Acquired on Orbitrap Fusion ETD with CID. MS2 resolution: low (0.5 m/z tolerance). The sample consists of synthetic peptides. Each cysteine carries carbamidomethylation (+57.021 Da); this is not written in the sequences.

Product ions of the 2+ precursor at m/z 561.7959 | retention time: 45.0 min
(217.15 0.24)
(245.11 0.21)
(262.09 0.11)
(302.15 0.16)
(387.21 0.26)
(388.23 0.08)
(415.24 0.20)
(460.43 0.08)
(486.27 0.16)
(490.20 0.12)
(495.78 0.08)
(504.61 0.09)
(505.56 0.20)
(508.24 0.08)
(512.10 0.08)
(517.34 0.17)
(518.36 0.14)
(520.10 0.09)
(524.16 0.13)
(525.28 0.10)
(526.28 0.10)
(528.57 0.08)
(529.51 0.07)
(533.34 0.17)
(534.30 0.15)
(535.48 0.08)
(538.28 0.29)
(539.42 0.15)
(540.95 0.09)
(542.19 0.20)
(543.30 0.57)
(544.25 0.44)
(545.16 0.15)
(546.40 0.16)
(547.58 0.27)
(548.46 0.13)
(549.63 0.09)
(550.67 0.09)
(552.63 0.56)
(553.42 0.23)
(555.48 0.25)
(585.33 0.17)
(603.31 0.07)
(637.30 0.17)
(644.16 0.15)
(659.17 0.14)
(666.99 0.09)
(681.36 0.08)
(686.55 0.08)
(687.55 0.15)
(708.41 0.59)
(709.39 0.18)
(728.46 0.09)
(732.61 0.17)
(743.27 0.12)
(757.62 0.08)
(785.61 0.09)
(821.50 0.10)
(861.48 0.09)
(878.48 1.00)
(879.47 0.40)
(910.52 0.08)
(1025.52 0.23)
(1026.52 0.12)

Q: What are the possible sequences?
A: PFGIAVFEDK
Certainty: almost certain, 99%

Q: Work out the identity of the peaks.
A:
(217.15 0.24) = a_2
(245.11 0.21) = b_2
(262.09 0.11) = y_2
(302.15 0.16) = b_3
(387.21 0.26) = a_4
(388.23 0.08) = n/a
(415.24 0.20) = b_4
(460.43 0.08) = n/a
(486.27 0.16) = b_5
(490.20 0.12) = n/a
(495.78 0.08) = n/a
(504.61 0.09) = n/a
(505.56 0.20) = n/a
(508.24 0.08) = n/a
(512.10 0.08) = n/a
(517.34 0.17) = n/a
(518.36 0.14) = n/a
(520.10 0.09) = n/a
(524.16 0.13) = n/a
(525.28 0.10) = n/a
(526.28 0.10) = n/a
(528.57 0.08) = n/a
(529.51 0.07) = n/a
(533.34 0.17) = n/a
(534.30 0.15) = n/a
(535.48 0.08) = n/a
(538.28 0.29) = y_4
(539.42 0.15) = n/a
(540.95 0.09) = n/a
(542.19 0.20) = n/a
(543.30 0.57) = n/a
(544.25 0.44) = n/a
(545.16 0.15) = n/a
(546.40 0.16) = n/a
(547.58 0.27) = n/a
(548.46 0.13) = n/a
(549.63 0.09) = n/a
(550.67 0.09) = n/a
(552.63 0.56) = p-H2O++
(553.42 0.23) = n/a
(555.48 0.25) = n/a
(585.33 0.17) = b_6
(603.31 0.07) = n/a
(637.30 0.17) = y_5
(644.16 0.15) = n/a
(659.17 0.14) = n/a
(666.99 0.09) = n/a
(681.36 0.08) = n/a
(686.55 0.08) = n/a
(687.55 0.15) = n/a
(708.41 0.59) = y_6
(709.39 0.18) = y_6 iso1
(728.46 0.09) = n/a
(732.61 0.17) = n/a
(743.27 0.12) = n/a
(757.62 0.08) = n/a
(785.61 0.09) = n/a
(821.50 0.10) = y_7
(861.48 0.09) = b_8
(878.48 1.00) = y_8
(879.47 0.40) = y_8 iso1
(910.52 0.08) = n/a
(1025.52 0.23) = y_9
(1026.52 0.12) = y_9 iso1